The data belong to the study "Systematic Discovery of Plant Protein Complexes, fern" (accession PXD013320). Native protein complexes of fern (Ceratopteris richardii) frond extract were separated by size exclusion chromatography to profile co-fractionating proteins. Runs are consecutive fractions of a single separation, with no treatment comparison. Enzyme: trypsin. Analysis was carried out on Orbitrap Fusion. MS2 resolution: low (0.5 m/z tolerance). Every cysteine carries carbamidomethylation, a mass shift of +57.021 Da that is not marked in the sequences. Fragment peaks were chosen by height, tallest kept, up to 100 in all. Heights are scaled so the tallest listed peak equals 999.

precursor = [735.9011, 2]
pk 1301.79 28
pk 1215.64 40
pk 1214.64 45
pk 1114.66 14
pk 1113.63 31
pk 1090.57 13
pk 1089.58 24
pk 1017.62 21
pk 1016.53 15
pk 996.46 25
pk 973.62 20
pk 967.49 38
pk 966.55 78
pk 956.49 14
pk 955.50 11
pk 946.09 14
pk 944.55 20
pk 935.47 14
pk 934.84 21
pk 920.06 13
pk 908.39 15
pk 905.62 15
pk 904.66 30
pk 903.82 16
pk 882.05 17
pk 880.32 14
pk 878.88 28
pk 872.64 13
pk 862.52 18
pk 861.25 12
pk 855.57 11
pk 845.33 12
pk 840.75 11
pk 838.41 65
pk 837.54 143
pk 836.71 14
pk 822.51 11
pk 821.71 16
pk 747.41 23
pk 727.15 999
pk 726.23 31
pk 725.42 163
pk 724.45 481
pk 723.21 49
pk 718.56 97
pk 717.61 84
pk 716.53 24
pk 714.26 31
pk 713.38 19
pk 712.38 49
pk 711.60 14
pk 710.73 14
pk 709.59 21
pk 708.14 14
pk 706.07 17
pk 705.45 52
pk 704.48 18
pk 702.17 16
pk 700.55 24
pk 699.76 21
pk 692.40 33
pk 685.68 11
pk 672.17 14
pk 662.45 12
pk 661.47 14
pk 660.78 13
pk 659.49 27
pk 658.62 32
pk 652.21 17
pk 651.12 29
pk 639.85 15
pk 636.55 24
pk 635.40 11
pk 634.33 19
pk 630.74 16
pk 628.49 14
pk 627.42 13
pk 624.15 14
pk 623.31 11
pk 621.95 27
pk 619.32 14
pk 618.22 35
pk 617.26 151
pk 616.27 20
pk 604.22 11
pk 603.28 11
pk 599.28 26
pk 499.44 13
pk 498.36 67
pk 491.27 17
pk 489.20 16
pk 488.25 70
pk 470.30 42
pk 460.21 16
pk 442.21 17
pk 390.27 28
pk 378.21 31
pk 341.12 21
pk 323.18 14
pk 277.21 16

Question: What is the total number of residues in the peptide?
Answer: 12 residues.

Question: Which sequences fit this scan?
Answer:
- QQTFELPEPLLR (0.99)

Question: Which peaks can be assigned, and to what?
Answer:
727.15: parent-H2O++
724.45: y6
725.42: y6 13C
617.26: b5-NH3
837.54: y7
966.55: y8
488.25: b4-NH3
498.36: y4
838.41: y7 13C
1214.64: y10
1215.64: y10 13C
967.49: y8 13C
618.22: b5-NH3 13C
1113.63: y9
747.41: b6
341.12: b3-NH3
616.27: b5-H2O
973.62: b8
489.20: b4-NH3 13C
1114.66: y9 13C
499.44: y4 13C

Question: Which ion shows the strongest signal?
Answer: The ion parent-H2O++ accounts for m/z 727.15: the whole peptide after loss of water.

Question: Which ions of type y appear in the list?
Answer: y4, y6, y7, y8, y9 and y10.